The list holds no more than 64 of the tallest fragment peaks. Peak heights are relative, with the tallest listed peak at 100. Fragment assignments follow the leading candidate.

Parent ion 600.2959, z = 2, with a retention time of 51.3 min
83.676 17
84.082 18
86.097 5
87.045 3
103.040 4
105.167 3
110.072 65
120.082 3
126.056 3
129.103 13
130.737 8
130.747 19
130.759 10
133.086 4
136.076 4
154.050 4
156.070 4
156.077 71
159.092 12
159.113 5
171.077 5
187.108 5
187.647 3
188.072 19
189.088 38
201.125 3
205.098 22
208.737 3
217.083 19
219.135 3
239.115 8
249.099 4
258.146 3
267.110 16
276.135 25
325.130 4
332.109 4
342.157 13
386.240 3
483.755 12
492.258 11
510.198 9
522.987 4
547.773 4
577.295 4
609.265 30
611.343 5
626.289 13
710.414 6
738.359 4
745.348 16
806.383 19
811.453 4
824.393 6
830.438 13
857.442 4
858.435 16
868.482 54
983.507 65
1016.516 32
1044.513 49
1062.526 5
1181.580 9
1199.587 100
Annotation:
- 1199.59: prec+
- 156.08: y1+
- 110.07: imm(H)
- 983.51: y8+
- 868.48: y7+
- 1044.51: b9+
- 189.09: a2+
- 1016.52: a9+
- 217.08: b2+
- 858.44: b8+
- 745.35: b7+
- 342.16: y2+
- 830.44: a8+
- 159.09: imm(W)
- 492.26: y8++
- 710.41: y5+
- 611.34: y4+
- 86.10: imm(L/I)
- 332.11: b3+
- 811.45: y6+
- 547.77: y9-H2O++
- 201.13: internal-TV
- 258.15: internal-GTV
Peptide call: SEDGTVRIWH - 99%
Mods: none | Chemical formula: C52H78N16O17 | Bond coverage: 8 of 9 | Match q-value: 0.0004 | Protein match: Coatomer subunit beta' (COPB2, P35606) | Protein's organism: Homo sapiens

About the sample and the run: Organism of origin: Homo sapiens. Recorded for this sample: material: lung tumor tissue; clinical group: non-small cell lung carcinoma; extract: MHC class I immunoprecipitation (W6/32), eluted peptides. The peptides were measured without protease digestion. Analysis was carried out on orbitrap.